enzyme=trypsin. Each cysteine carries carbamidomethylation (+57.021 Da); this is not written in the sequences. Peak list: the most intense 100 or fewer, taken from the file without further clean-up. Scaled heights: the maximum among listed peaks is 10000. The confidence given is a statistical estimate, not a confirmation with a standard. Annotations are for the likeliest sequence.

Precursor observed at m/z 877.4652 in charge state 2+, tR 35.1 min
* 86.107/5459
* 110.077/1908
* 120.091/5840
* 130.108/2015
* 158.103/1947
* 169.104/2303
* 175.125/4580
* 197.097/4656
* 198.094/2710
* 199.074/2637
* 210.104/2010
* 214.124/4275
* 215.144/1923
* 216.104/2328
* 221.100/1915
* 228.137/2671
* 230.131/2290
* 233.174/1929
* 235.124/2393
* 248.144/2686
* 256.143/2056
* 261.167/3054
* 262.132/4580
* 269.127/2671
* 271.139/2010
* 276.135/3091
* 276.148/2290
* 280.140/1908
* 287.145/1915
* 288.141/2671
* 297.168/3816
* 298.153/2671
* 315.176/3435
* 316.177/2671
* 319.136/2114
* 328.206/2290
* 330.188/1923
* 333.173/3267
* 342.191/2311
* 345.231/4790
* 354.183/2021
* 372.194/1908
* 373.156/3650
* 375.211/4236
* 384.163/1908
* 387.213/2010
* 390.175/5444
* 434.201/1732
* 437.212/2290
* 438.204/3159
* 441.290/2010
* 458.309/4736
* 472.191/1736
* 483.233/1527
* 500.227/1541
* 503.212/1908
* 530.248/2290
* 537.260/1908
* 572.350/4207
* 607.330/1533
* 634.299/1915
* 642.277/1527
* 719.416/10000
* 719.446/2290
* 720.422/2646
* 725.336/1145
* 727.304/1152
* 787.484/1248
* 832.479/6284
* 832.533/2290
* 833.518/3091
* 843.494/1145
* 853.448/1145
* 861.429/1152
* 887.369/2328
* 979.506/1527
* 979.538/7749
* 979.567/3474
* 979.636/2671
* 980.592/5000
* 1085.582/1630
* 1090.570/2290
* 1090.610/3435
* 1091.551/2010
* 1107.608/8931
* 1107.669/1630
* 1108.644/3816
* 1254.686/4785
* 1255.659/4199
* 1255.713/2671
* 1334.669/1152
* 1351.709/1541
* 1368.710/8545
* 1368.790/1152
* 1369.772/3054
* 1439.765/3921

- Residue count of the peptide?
  Length: 15 residues.

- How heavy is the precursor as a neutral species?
  Neutral mass = 2 × (m/z − 1.00728) = 1752.916 Da.

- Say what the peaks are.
  345.231,y3
458.309,y4
572.350,y5
719.416,y6
979.567,y8
1107.608,y9
1254.686,y10
1368.710,y11
1439.765,y12
441.290,y4-NH3
1090.610,y9-NH3
1351.709,y11-NH3
720.422,y6 iso1

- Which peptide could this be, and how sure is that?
  VNTANFQFLFNLGLR (prob. 0.85); or VNATNFQFLFNLGLR (prob. 0.10)
The evidence is split between these peptides.

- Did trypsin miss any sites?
  The peptide contains none.

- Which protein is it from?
  HopQ (hopQ, Q3KRW3, Helicobacter pylori), residues 575 to 589 (shared; other genes: 42).

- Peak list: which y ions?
  y3, y4, y5, y6, y8, y9, y10, y11 and y12.